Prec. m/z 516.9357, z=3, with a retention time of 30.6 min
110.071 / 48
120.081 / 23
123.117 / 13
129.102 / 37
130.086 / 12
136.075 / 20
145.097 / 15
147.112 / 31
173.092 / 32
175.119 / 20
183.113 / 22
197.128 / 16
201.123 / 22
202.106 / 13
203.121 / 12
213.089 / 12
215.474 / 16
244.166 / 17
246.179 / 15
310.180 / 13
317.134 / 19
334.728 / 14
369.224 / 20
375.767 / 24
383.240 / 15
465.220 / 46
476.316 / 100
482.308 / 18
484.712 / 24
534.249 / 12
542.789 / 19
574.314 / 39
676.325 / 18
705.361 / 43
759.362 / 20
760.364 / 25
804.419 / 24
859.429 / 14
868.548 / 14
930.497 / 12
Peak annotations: no assignments
Potential peptides: unassigned
Observed mass: 1547.785 Da

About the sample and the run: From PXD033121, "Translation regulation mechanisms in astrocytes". Sample from Mus musculus. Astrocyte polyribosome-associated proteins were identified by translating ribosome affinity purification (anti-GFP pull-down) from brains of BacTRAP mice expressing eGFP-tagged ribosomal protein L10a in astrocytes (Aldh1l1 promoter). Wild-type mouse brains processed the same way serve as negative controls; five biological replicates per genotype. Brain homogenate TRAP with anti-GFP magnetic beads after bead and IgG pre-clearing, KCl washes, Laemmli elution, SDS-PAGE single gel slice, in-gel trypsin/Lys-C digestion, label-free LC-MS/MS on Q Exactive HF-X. Digestion of the proteins employed trypsin. Fragmentation was carried out by HCD.